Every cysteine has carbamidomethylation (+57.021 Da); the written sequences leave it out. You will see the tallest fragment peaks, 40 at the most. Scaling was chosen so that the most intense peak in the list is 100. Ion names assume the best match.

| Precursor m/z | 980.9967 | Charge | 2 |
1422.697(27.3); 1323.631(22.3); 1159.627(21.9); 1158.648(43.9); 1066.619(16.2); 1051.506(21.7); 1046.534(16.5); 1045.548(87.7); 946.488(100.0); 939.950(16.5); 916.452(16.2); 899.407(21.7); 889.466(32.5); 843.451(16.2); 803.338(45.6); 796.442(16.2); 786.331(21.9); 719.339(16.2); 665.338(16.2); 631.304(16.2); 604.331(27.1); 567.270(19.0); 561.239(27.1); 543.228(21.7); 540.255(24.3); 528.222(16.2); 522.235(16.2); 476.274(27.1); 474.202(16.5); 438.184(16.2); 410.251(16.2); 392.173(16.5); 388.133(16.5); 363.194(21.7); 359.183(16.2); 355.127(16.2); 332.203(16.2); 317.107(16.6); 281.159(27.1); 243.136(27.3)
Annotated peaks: y3+ at 363.194, y4+ at 476.274, y5+ at 604.331, y8+ at 889.466, y9+ at 946.488, y10+ at 1045.548, y11+ at 1158.648, b2+ at 243.136, b8+ at 916.452, b7-NH3+ at 786.331, internal DNMI at 474.202
Proposed peptides:
1) LEISDNMIVGGLDQLSEK (confidence 0.90)
Molecular formula: C83H141N21O31S
Calculated mass: 1959.9823 Da
Share of listed intensity explained: 42%
Neutral mass: 1959.979 Da
Order taken from the database: L1-E2, I3-M7, G11-D13, S16-K18

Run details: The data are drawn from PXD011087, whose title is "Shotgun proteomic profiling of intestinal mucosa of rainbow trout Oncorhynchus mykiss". Taxon: Oncorhynchus mykiss. Experimental condition: material: posterior intestinal mucosa; treatment: mock exposure (sterile tryptic soya broth); time: 3 days post exposure; extract: FASP tryptic digest. The sample was digested using trypsin. Mass spectrometer used: TripleTOF 5600.